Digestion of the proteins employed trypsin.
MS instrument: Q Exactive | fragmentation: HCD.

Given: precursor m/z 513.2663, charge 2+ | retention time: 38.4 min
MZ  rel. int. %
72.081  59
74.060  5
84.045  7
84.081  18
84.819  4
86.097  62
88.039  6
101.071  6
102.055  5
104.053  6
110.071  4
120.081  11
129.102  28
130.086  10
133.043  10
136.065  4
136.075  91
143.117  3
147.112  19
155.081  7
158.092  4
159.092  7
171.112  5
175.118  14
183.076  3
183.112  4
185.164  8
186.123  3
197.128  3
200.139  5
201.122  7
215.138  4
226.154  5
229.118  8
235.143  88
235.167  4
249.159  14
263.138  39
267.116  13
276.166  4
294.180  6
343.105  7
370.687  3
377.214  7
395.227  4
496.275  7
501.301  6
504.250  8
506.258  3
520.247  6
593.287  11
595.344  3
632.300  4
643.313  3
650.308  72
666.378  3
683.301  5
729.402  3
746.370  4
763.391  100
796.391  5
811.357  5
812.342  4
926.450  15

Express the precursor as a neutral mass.
In daltons, 1024.518, from (m/z − 1.00728) × 2.

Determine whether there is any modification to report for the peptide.
Nope.

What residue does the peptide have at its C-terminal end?
Arginine, written R.

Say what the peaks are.
72.081 imm V, 74.060 imm T, 84.045 imm E-H2O, 86.097 imm L/I, 102.055 imm E, 136.075 imm Y, 143.117 int(LG-CO), 158.092 y1-NH3, 171.112 int(LG), 175.118 y1, 235.143 a2, 263.138 b2, 276.166 y2, 377.214 y3, 506.258 y4, 593.287 y5, 632.300 y6-H2O, 650.308 y6, 746.370 y7-NH3, 763.391 y7, 926.450 y8

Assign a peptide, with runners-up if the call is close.
1. VYLGSETTR	almost certain, 99%

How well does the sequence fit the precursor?
theoretical_mz=513.2667; error=-0.9 ppm.